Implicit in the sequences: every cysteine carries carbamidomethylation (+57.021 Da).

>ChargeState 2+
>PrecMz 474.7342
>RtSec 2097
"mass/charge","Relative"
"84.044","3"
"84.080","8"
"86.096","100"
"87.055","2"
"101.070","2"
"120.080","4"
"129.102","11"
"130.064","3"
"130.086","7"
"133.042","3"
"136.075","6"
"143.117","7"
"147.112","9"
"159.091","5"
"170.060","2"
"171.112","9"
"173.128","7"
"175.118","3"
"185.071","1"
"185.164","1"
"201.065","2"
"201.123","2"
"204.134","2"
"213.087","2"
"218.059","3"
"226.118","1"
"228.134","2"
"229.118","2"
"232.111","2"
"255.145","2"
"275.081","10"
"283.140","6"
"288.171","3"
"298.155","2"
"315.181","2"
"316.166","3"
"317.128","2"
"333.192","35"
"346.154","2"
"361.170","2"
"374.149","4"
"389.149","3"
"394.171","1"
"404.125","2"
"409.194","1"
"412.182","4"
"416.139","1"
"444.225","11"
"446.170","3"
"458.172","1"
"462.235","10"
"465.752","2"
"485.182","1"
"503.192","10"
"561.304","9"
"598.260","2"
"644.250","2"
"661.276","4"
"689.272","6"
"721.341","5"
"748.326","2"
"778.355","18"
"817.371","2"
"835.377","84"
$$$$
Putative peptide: IGGCVEWK [secure]
Calculated mass: 947.4535 Da
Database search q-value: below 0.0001
Protein's organism: Pisum sativum
Measured neutral mass: 947.454 Da
Annotation: immonium L/I 86.10 | y7 835.38 | y2 333.19 | y6 778.36 | y1-H2O 129.10 | y3-H2O 444.23 | y3 462.24 | internal GGC 275.08 | b2 171.11 | y1 147.11 | y4 561.30 | immonium K-NH3 84.08 | y1-NH3 130.09 | a2 143.12 | immonium W 159.09 | y5 721.34 | internal GGCV 374.15 | internal GCVE 446.17 | y2-NH3 316.17 | immonium E-H2O 84.04 | immonium C(cam) 133.04 | internal GC 218.06 | internal CVE 389.15 | y2-H2O 315.18 | y7-H2O 817.37 | internal GCV 317.13 | b3 228.13 | internal VE 229.12 | y5++ 361.17 | internal VE-CO 201.12 | b6-H2O 598.26

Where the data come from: Species of origin: Lathyrus oleraceus. Recorded for this sample: material: chloroplast membrane fraction; extract: sucrose gradient membrane fraction, in-gel tryptic digest. Proteins were cut into peptides with trypsin. Acquisition was done on Orbitrap Eclipse.